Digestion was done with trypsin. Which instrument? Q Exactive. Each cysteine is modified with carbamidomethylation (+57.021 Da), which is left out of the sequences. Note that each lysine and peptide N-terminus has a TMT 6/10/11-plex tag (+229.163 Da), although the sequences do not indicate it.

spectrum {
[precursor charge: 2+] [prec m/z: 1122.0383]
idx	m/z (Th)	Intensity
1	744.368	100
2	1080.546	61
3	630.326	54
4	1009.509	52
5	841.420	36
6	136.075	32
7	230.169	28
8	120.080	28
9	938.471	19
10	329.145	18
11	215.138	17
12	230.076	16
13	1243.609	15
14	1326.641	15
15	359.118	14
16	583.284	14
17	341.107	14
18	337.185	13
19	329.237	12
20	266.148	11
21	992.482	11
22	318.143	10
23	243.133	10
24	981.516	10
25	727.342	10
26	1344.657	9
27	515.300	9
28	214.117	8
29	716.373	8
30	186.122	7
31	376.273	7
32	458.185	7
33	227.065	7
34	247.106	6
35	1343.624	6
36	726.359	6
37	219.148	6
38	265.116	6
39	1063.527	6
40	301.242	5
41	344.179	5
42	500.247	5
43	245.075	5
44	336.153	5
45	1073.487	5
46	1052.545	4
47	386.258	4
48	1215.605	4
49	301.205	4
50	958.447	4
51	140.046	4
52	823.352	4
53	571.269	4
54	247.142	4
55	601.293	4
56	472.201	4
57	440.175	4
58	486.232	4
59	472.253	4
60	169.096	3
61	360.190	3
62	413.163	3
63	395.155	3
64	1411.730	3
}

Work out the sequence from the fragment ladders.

A neutral mass of 2242.062 Da follows from the precursor at m/z 1122.0383 with charge 2+.

For the b series, read from the N-terminus and start from a proton (1.007):
b1 329.237: +328.230 = V with the terminal +229.16
b2 386.258: +57.021 = G
b3 515.300: +129.042 = E
b4 630.326: +115.026 = D
b5 744.368: +114.042 = N
b6 841.420: +97.052 = P
b7 938.471: +97.051 = P
b8 1009.509: +71.038 = A
b9 1080.546: +71.037 = A
b10 1243.609: +163.063 = Y
b11 1344.657: +101.048 = T
Gap between the last b ion and the whole peptide (MH+, less water): 880.40 = an unread stretch

What the steps support is VGEDNPPAAYT(880.40 Da); they leave the rest open.

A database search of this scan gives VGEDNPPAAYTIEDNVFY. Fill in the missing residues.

880.40 = IEDNVFY (calculated 880.397)
Calculated mass 2242.063 Da; observed 2242.062 Da.

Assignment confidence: 99%
Matched peaks:
329.145 → y2 +FY
329.237 → b1 +V
386.258 → b2 +G
515.300 → b3 +E
630.326 → b4 +D
744.368 → b5 +N
841.420 → b6 +P
938.471 → b7 +P
1009.509 → b8 +A
1080.546 → b9 +A
1243.609 → b10 +Y
1344.657 → b11 +T
726.359 → b5-H2O
727.342 → b5-NH3
992.482 → b8-NH3
1063.527 → b9-NH3
1326.641 → b11-H2O
301.242 → a1
716.373 → a5
981.516 → a8
1052.545 → a9
1215.605 → a10
169.096 → internal-PA
186.122 → internal-NV-CO
214.117 → internal-NV
215.138 → internal-TI
219.148 → internal-VF-CO
227.065 → internal-ED-H2O
230.076 → internal-DN
243.133 → internal-IE
245.075 → internal-ED
247.106 → internal-YT-H2O
247.142 → internal-VF
265.116 → internal-YT
266.148 → internal-PPA
318.143 → internal-AYT-H2O
336.153 → internal-AYT
337.185 → internal-PPAA
341.107 → internal-EDN-H2O
344.179 → internal-TIE
359.118 → internal-EDN
458.185 → internal-EDNV
472.201 → internal-IEDN
500.247 → internal-PPAAY
601.293 → internal-PPAAYT
120.080 → F immonium
136.075 → Y immonium
230.169 → intact tag